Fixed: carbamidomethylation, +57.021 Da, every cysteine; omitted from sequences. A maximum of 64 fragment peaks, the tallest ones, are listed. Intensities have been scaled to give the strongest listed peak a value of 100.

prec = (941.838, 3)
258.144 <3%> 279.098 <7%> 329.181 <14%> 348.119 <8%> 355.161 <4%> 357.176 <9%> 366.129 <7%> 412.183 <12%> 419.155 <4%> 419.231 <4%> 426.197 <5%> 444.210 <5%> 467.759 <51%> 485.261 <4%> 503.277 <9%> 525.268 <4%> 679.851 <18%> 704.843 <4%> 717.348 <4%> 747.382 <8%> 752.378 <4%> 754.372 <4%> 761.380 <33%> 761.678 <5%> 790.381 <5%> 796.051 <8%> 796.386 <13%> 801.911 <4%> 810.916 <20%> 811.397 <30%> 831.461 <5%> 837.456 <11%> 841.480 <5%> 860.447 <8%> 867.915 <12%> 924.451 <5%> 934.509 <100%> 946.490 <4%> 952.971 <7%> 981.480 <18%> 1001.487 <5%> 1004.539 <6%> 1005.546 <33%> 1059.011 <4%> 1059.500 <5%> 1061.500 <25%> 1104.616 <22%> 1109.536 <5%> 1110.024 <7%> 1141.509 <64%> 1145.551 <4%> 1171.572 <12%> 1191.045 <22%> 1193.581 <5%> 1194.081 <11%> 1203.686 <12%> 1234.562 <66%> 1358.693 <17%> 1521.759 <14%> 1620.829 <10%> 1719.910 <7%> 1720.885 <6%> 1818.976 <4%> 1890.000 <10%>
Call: LLEELYSRPDAAYVVVAPPSHEVLR (0.90)
Precursor neutral mass: 2822.492 Da | Order not fixed by the main ion series: L1-E4, L5-R8, P9-A12, P19-R25
Peak labels: PDAA internal at 355.161, y7(2+) at 419.231, y8(2+) at 467.759, b4 at 485.261, y9(2+) at 503.277, b12(2+) at 679.851, b13-H2O(2+) at 752.378, b13(2+) at 761.380, b14-H2O(2+) at 801.911, b14(2+) at 810.916, y7 at 837.456, b15(2+) at 860.447, y8 at 934.509, b8 at 1004.539, y9 at 1005.546, y10 at 1104.616, y11 at 1203.686, b12 at 1358.693, b13 at 1521.759, b14 at 1620.829, b16 at 1818.976, b17 at 1890.000
Likely co-fragmented peptide: DAGISVCCGGIIGMGESVDDRCNLLR (3+, m/z 942.10): b4 at 357.176, b5 at 444.210, y6 at 831.461, y7 at 946.490

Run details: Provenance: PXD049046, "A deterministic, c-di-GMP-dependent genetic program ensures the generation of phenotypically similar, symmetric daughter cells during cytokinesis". Species: Myxococcus xanthus. For digestion, trypsin was used. Precursors were fragmented using HCD; instrument: Orbitrap Exploris 480.